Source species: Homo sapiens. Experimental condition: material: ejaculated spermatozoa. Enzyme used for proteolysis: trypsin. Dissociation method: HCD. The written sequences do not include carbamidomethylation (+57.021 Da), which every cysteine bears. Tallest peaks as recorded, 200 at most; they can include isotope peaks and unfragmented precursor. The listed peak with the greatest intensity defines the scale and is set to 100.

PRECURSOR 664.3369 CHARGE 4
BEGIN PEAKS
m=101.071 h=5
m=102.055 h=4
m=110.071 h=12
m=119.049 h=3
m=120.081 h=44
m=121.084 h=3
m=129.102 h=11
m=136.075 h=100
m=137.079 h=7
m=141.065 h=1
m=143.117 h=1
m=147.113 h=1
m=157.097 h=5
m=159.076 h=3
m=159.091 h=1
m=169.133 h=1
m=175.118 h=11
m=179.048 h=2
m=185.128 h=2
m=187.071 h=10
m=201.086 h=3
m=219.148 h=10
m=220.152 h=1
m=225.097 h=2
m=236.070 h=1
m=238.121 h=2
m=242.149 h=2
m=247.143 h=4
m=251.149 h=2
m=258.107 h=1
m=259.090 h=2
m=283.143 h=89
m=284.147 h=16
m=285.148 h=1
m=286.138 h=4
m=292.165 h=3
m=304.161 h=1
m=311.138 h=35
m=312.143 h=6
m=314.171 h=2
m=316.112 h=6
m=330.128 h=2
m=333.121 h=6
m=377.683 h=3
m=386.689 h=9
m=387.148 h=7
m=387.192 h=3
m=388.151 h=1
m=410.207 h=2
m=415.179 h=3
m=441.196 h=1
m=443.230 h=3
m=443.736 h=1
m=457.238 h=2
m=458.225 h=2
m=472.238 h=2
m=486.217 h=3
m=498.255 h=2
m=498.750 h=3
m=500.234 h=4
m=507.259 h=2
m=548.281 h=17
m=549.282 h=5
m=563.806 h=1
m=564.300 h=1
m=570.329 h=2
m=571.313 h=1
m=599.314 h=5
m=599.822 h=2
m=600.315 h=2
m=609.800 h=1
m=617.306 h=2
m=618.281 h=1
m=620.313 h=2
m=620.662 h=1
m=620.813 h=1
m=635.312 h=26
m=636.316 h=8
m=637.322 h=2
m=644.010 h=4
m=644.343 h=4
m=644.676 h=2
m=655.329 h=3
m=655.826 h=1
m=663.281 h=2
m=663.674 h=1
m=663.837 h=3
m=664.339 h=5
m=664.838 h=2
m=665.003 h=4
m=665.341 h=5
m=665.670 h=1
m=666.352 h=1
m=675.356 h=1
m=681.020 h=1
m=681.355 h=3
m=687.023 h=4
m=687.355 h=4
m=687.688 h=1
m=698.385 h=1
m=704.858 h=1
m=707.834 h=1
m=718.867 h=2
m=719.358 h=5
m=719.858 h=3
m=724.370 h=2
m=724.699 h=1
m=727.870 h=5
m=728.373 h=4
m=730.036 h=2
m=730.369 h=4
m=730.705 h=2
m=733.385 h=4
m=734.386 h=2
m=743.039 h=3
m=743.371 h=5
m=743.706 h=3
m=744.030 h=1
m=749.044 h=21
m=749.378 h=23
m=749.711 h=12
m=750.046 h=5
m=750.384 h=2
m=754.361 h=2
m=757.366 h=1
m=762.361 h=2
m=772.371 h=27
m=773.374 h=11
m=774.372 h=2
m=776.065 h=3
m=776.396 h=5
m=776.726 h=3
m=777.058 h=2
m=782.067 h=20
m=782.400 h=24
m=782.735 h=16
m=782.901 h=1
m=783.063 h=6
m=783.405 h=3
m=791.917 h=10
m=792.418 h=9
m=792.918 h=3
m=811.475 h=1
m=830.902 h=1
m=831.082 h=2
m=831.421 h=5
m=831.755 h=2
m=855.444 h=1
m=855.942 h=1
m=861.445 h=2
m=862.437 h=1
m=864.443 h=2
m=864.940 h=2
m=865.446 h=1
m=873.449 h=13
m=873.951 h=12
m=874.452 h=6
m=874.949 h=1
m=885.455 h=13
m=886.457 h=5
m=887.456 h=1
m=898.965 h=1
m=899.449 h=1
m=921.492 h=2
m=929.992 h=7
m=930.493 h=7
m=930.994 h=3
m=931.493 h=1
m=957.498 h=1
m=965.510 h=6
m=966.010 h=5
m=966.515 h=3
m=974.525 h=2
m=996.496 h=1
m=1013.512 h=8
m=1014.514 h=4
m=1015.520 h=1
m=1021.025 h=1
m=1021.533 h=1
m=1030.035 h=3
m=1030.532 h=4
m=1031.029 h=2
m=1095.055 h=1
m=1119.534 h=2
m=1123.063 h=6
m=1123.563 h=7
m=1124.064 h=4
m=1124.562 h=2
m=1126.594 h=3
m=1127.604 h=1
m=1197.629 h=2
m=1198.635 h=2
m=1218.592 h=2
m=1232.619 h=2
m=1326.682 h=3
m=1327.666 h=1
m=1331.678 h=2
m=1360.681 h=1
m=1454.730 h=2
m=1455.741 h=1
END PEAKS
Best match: YFVGEEALYKQEALQLHSPFER
Posterior probability: 99%
Mods: none; Protein: Actin-related protein T2 (ACTRT2, Q8TDY3); Protein positions: 56-77; Order taken from the database: P19-F20
Fragment matches: 101.071 imm(Q); 102.055 imm(E); 110.071 imm(H); 120.081 imm(F); 121.084 imm(F) iso1; 129.102 VG-CO internal; 136.075 imm(Y); 137.079 imm(Y) iso1; 157.097 VG internal; 159.076 GE-CO internal; 175.118 y(1); 185.128 AL internal; 187.071 GE internal; 201.086 EA internal; 219.148 FV-CO internal; 220.152 FV-CO internal iso1; 225.097 HS internal; 242.149 LQ internal; 247.143 FV internal; 251.149 LH internal; 258.107 QE internal; 259.090 EE internal; 283.143 a(2); 284.147 a(2) iso1; 285.148 a(2) iso2; 286.138 VGE internal; 292.165 YK internal; 304.161 y(2); 311.138 b(2); 312.143 b(2) iso1; 314.171 EAL internal; 316.112 GEE internal; 330.128 EEA internal; 377.683 y(6)-H2O++; 386.689 y(6)++; 387.148 GEEA internal; 387.192 y(6)++ iso1; 388.151 GEEA internal iso1; 410.207 b(3); 415.179 VGEE internal; 443.230 y(7)++; 457.238 KQEA internal; 498.255 y(8)-H2O++; 498.750 y(8)-NH3++; 507.259 y(8)++; 548.281 y(4); 549.282 y(4) iso1; 563.806 y(9)++; 617.306 y(5)-H2O; 618.281 y(5)-NH3; 635.312 y(5); 636.316 y(5) iso1; 637.322 y(5) iso2; 644.010 y(16)+++; 644.343 y(16)+++ iso1; 644.676 y(16)+++ iso2; 655.329 y(11)-NH3++; 655.826 y(11)-NH3++ iso1; 664.339 prec++++; 687.023 y(17)+++; 687.355 y(17)+++ iso1; 687.688 y(17)+++ iso2; 718.867 y(12)-H2O++; 719.358 y(12)-NH3++; 719.858 y(12)-NH3++ iso1; 727.870 y(12)++; 728.373 y(12)++ iso1; 730.036 y(18)+++; 730.369 y(18)+++ iso1; 730.705 y(18)+++ iso2; 749.044 y(19)+++; 749.378 y(19)+++ iso1; 749.711 y(19)+++ iso2; 750.046 y(19)+++ iso3; 754.361 y(6)-H2O; 772.371 y(6); 773.374 y(6) iso1; 774.372 y(6) iso2; 782.067 y(20)+++; 782.400 y(20)+++ iso1; 782.735 y(20)+++ iso2; 783.063 y(20)+++ iso3; 791.917 y(13)++; 792.418 y(13)++ iso1; 792.918 y(13)++ iso2; 831.082 y(21)+++; 831.421 y(21)+++ iso1; 831.755 y(21)+++ iso2; 864.443 y(14)-H2O++; 864.940 y(14)-H2O++ iso1; 865.446 y(14)-H2O++ iso2; 873.449 y(14)++; 873.951 y(14)++ iso1; 874.452 y(14)++ iso2; 874.949 y(14)++ iso3; 885.455 y(7); 886.457 y(7) iso1; 887.456 y(7) iso2; 929.992 y(15)++; 930.493 y(15)++ iso1; 930.994 y(15)++ iso2; 931.493 y(15)++ iso3; 965.510 y(16)++; 966.010 y(16)++ iso1; 966.515 y(16)++ iso2; 1013.512 y(8); 1014.514 y(8) iso1; 1015.520 y(8) iso2; 1021.025 y(17)-H2O++; 1021.533 y(17)-H2O++ iso1; 1030.035 y(17)++; 1030.532 y(17)++ iso1; 1031.029 y(17)++ iso2; 1123.063 y(19)++; 1123.563 y(19)++ iso1; 1124.064 y(19)++ iso2; 1124.562 y(19)++ iso3; 1126.594 y(9); 1127.604 y(9) iso1; 1197.629 y(10); 1198.635 y(10) iso1; 1326.682 y(11); 1327.666 prec++; 1454.730 y(12); 1455.741 y(12) iso1